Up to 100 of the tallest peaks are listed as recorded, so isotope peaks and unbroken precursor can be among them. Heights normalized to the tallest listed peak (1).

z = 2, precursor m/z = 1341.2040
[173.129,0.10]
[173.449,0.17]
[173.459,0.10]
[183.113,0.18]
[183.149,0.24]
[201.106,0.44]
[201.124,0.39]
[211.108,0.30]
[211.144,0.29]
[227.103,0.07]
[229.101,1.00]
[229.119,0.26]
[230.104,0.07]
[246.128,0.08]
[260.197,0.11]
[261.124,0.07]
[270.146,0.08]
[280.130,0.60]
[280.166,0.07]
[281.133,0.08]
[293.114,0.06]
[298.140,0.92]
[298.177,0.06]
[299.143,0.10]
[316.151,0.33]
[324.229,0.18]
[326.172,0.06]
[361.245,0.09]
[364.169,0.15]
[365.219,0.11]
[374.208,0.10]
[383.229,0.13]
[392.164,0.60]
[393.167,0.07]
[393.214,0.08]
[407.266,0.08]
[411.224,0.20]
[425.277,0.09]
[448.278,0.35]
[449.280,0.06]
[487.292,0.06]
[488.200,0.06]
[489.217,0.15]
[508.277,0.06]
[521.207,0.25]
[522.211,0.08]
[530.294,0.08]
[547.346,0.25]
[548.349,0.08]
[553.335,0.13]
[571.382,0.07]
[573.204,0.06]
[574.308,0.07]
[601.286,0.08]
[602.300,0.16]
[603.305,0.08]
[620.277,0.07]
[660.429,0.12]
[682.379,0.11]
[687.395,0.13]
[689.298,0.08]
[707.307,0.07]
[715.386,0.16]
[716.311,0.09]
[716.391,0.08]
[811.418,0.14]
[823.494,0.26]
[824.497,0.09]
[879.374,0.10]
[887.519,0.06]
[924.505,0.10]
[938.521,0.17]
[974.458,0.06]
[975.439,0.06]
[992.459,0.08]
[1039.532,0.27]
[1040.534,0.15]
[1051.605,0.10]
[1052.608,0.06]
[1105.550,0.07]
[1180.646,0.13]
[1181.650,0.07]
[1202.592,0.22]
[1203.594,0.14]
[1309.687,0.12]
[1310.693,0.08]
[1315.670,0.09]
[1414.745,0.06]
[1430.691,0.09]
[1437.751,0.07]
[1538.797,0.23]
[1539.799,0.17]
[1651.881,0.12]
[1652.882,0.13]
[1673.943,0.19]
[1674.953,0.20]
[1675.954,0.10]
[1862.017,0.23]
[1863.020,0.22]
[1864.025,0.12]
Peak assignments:
201.124: a2
211.108: b2-H2O
229.119: b2
260.197: y2
280.166: internal-SIP-H2O
298.140: b3-H2O
298.177: internal-SIP
299.143: b3-H2O+i
316.151: b3
324.229: internal-PIL
361.245: y3
374.208: internal-YPI
392.164: internal-PMY
393.167: internal-PMY+i
411.224: b4-H2O
425.277: internal-PILT
448.278: y4
449.280: y4+i
487.292: internal-YPIL
488.200: internal-TQEE
489.217: internal-PMYP
508.277: b5-H2O
547.346: y5
548.349: y5+i
553.335: internal-PILTQ
602.300: internal-PMYPI
603.305: internal-PMYPI+i
660.429: y6
682.379: internal-PILTQE
715.386: internal-PMYPIL
716.391: internal-PMYPIL+i
823.494: y7
824.497: y7+i
938.521: y8
1051.605: y9
1052.608: y9+i
1180.646: y10
1181.650: y10+i
1309.687: y11
1310.693: y11+i
1437.751: y12
1538.797: y13
1539.799: y13+i
1651.881: y14
1652.882: y14+i
1862.017: y16
1863.020: y16+i
1864.025: y16+2i
What it could be:
* EVSIPMYPILTQEELDYIVSTIK [firm, 99%]
Modified residues: none
Error: +0.5 ppm
Explained intensity: 52%
Bonds covered: 16 of 22
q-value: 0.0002
Protein match: UDP-4-keto-6-deoxy-N-acetylglucosamine 4-aminotransferase (pseC, D5RFF7)
Residues: 370-392
Taxon: Fusobacterium nucleatum
Neutral mass: 2680.393 Da
Residues whose order the peaks leave open: E1-V2, I4-Y7, P8-I9, I22-K23

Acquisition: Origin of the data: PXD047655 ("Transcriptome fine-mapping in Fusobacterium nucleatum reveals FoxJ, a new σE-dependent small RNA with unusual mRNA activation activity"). The sample is from Fusobacterium nucleatum subsp. nucleatum ATCC 23726. Experimental condition: strain: ATCC 23726; material: cells; genome: NZ_CP028109.1. Protease used: trypsin. Which instrument and fragmentation? Orbitrap Fusion and HCD.